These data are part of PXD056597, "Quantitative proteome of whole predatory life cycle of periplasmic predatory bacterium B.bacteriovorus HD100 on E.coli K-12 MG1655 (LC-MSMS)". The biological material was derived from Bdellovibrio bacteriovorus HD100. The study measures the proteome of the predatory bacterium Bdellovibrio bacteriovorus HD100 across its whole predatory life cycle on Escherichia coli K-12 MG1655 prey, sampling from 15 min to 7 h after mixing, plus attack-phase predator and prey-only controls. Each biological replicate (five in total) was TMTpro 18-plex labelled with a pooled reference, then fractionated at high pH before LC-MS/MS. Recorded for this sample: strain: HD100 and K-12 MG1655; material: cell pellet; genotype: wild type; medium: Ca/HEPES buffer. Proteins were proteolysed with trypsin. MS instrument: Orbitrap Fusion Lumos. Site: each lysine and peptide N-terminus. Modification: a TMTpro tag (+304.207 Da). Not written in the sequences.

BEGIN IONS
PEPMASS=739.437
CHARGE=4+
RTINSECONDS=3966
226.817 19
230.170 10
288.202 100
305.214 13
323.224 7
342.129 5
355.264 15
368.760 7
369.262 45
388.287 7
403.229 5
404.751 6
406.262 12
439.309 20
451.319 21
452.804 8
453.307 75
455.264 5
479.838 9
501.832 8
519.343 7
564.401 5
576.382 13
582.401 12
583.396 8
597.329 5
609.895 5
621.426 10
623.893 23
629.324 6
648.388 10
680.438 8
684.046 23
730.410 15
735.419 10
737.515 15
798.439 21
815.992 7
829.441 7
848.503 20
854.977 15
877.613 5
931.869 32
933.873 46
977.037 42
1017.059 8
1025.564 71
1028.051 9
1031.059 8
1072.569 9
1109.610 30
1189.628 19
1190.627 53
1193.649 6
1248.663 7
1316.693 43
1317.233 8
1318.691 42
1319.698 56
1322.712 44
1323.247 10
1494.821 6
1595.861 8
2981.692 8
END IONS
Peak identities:
| m/z | ion |
|---|---|
| 453.307 | b3(2+) |
| 1025.564 | y15(2+) |
| 369.262 | b1(2+) |
| 977.037 | y14(2+) |
| 1109.610 | y17(2+) |
| 684.046 | y15(3+) |
| 623.893 | b6(2+) |
| 798.439 | y11(2+) |
| 451.319 | y1 |
| 854.977 | y12(2+) |
| 737.515 | b1 |
| 305.214 | tag ion |
| 1595.861 | y11 |
| 1017.059 | y15-NH3(2+) |
| 680.438 | b7(2+) |
| 501.832 | b4(2+) |
| 815.992 | b10-H2O(2+) |
| 1193.649 | y7 |
| 404.751 | y4(2+) |
| 1494.821 | y10 |
| 877.613 | a3 |
| 455.264 | internal PPFI |
| 597.329 | y7(2+) |
Interpretation: KPAPPFITSTLQQESNRK
P(correct): 99%
Competing matches: none
Mods: only the fixed ones; Intensity explained: 38%; Bonds covered: 9 of 17; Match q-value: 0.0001; Species: Bdellovibrio bacteriovorus; Precursor neutral mass: 2953.719 Da; Order taken from the database: P2-A3, P5-F6, S9-L11, Q12-E14, S15-R17
Probably co-isolated: TIESLPEDLR (2+), giving y2 288.202, y3 403.229, b2 519.343, y5 629.324, b3 648.388, b4 735.419, y7 829.441, b5 848.503, b8 1189.628